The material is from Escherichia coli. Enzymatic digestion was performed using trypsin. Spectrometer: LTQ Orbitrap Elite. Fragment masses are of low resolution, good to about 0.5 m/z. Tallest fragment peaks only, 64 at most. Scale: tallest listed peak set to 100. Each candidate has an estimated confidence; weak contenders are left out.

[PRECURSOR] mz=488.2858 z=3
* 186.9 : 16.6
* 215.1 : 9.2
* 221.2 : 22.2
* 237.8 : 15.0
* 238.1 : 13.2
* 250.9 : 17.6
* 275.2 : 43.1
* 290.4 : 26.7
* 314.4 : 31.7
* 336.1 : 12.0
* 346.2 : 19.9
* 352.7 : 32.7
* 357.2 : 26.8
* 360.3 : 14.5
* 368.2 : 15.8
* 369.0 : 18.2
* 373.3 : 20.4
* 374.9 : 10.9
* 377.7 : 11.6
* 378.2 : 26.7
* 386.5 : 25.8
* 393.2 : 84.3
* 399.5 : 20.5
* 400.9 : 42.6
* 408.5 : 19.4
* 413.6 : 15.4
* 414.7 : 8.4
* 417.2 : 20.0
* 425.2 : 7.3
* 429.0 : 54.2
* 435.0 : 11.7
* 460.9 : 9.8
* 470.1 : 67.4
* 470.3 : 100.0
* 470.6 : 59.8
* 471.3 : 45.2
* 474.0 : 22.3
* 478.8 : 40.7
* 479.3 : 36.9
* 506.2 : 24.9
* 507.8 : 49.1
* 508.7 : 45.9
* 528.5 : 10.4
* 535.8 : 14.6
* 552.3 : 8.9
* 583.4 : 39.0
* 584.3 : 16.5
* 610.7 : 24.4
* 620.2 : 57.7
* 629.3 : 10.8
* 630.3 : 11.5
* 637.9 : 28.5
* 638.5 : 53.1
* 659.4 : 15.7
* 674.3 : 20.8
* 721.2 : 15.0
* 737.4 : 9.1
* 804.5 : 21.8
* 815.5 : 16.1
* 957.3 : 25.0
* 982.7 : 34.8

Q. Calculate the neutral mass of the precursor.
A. 1461.836 Da [(m/z − 1.00728) × 3].

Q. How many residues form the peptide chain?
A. Number of residues: 13.

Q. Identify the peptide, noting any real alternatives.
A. STFIPILANIFAR
Certainty: 99%
Could also be: none close

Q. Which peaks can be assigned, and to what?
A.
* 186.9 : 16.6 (unknown)
* 215.1 : 9.2 (unknown)
* 221.2 : 22.2 (unknown)
* 237.8 : 15.0 (unknown)
* 238.1 : 13.2 (unknown)
* 250.9 : 17.6 (unknown)
* 275.2 : 43.1 (unknown)
* 290.4 : 26.7 (unknown)
* 314.4 : 31.7 (unknown)
* 336.1 : 12.0 (b3+)
* 346.2 : 19.9 (y6++)
* 352.7 : 32.7 (unknown)
* 357.2 : 26.8 (unknown)
* 360.3 : 14.5 (unknown)
* 368.2 : 15.8 (unknown)
* 369.0 : 18.2 (unknown)
* 373.3 : 20.4 (unknown)
* 374.9 : 10.9 (unknown)
* 377.7 : 11.6 (b7-H2O++)
* 378.2 : 26.7 (unknown)
* 386.5 : 25.8 (b7++)
* 393.2 : 84.3 (y3+)
* 399.5 : 20.5 (unknown)
* 400.9 : 42.6 (unknown)
* 408.5 : 19.4 (unknown)
* 413.6 : 15.4 (unknown)
* 414.7 : 8.4 (unknown)
* 417.2 : 20.0 (unknown)
* 425.2 : 7.3 (unknown)
* 429.0 : 54.2 (unknown)
* 435.0 : 11.7 (unknown)
* 460.9 : 9.8 (unknown)
* 470.1 : 67.4 (unknown)
* 470.3 : 100.0 (b9-H2O++)
* 470.6 : 59.8 (unknown)
* 471.3 : 45.2 (unknown)
* 474.0 : 22.3 (unknown)
* 478.8 : 40.7 (unknown)
* 479.3 : 36.9 (b9++)
* 506.2 : 24.9 (y4+)
* 507.8 : 49.1 (y9++)
* 508.7 : 45.9 (unknown)
* 528.5 : 10.4 (unknown)
* 535.8 : 14.6 (b10++)
* 552.3 : 8.9 (unknown)
* 583.4 : 39.0 (unknown)
* 584.3 : 16.5 (unknown)
* 610.7 : 24.4 (unknown)
* 620.2 : 57.7 (y5+)
* 629.3 : 10.8 (unknown)
* 630.3 : 11.5 (unknown)
* 637.9 : 28.5 (y11++)
* 638.5 : 53.1 (unknown)
* 659.4 : 15.7 (b6+)
* 674.3 : 20.8 (unknown)
* 721.2 : 15.0 (unknown)
* 737.4 : 9.1 (unknown)
* 804.5 : 21.8 (y7+)
* 815.5 : 16.1 (unknown)
* 957.3 : 25.0 (b9+)
* 982.7 : 34.8 (unknown)

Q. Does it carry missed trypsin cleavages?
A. Zero.

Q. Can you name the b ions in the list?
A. b3, b6, b7, b9 and b10.

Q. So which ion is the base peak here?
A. The ion b9-H2O++ gives the peak at m/z 470.3; it corresponds to the first 9 residues (STFIPILAN), charge 2+ after loss of water.